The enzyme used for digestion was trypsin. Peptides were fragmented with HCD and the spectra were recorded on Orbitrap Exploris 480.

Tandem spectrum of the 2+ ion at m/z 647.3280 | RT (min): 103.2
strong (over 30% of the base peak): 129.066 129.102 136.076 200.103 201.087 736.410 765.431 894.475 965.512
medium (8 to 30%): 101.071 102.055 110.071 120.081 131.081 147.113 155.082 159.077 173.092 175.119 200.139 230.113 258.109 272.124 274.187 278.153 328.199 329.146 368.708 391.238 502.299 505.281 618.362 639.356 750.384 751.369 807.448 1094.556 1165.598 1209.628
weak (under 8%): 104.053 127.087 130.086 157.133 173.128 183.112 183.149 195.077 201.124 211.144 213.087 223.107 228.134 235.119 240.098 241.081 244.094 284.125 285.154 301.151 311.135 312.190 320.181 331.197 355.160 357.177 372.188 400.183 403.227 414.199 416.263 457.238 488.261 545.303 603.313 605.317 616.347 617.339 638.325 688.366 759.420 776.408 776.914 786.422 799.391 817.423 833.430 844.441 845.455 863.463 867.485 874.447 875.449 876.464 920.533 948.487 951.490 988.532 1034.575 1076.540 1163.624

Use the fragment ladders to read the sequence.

The precursor at m/z 647.3280 with charge 2+ has a neutral mass of 1292.641 Da.

y-ion ladder, read starting at the C-terminus, from H2O plus a proton (19.018):
y1 147.113: +128.095 = K
y2 278.153: +131.040 = M
y3 391.238: +113.085 = L/I
y4 505.281: +114.043 = N
y5 618.362: +113.081 = L/I
y6 765.431: +147.069 = F
y7 894.475: +129.044 = E
y8 965.512: +71.037 = A
y9 1094.556: +129.044 = E
y10 1165.598: +71.042 = A
From the final y ion to the full peptide (MH+): 128.05 = possibly Q, or A + G

b series, N-terminal end first, starting from the mass of a proton (1.007):
b(n) 129.066: +128.059 = possibly Q, or A + G
b(n) 200.103: +71.037 = A
b(n) 329.146: +129.043 = E
b(n) 400.183: +71.037 = A

These singly charged ions give only part of the sequence: {128.059}AEAEFLNLMK. L stands for leucine or isoleucine, which have the same mass.

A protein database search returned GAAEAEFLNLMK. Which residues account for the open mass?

128.059 = GA (calculated 128.059)
The whole peptide comes to 1292.643 Da, against 1292.641 measured.

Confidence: confident
Identified fragments: y1 147.113, y2 278.153, y3 391.238, y4 505.281, y5 618.362, y6 765.431, y7 894.475, y8 965.512, y9 1094.556, y10 1165.598, b2 129.066, b3 200.103, b4 329.146, b5 400.183, y1-H2O 129.102, y1-NH3 130.086, y7-H2O 876.464, y8-NH3 948.487, y9-H2O 1076.540, b4-H2O 311.135, a2 101.071, a4 301.151, a5 372.188, parent-H2O++ 638.325, int. AAE 272.124, Imm-E 102.055, Imm-M 104.053, Imm-F 120.081
Likely also present: AKQEPLTVFHSALENIAPHVEVR (4+), giving y1 175.119, b2 200.139, y2 274.187, b3 328.199, b4 457.238, y4 502.299, y5 639.356, y6 736.410, y7 807.448, y8 920.533, y9 1034.575, y10 1163.624